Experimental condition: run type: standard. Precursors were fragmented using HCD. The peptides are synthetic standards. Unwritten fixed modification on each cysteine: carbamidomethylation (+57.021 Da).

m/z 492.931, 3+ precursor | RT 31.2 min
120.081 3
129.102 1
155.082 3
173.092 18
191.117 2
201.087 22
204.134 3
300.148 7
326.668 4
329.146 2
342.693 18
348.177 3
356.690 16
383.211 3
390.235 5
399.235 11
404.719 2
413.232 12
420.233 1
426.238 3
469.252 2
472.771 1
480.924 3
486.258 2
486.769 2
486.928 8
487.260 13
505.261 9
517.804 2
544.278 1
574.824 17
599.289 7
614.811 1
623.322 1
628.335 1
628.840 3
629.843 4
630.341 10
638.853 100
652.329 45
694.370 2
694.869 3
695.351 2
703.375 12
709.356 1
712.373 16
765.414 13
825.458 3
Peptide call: AEQNRIIFDSVGK
Confidence: firm
Molecular formula: C64H105N19O21
Theoretical neutral mass: 1475.7732 Da
Matched intensity: 88%
Backbone bonds with an ion: 10 of 12
Order not fixed by the main ion series: S10-V11, G12-K13
Fragment ions: 638.85 y11++, 652.33 y6, 201.09 b2, 173.09 a2, 574.82 y10++, 356.69 b6++, 712.37 b6, 487.26 precursor-NH3+++, 765.41 y7, 703.38 y12++, 413.23 b7++, 630.34 y11-NH3++, 505.26 y5, 486.93 precursor-H2O+++, 599.29 b5, 300.15 b5++, 390.24 y4, 629.84 y11-H2O++, 326.67 y6++, 383.21 y7++, 426.24 y11+++, 825.46 b7, 120.08 F immonium, 348.18 b6-NH3++, 204.13 y2, 404.72 b7-NH3++, 517.80 y9++, 469.25 y12+++, 486.77 b8++, 329.15 b3, 695.35 b6-NH3, 544.28 b9++, 129.10 y1-H2O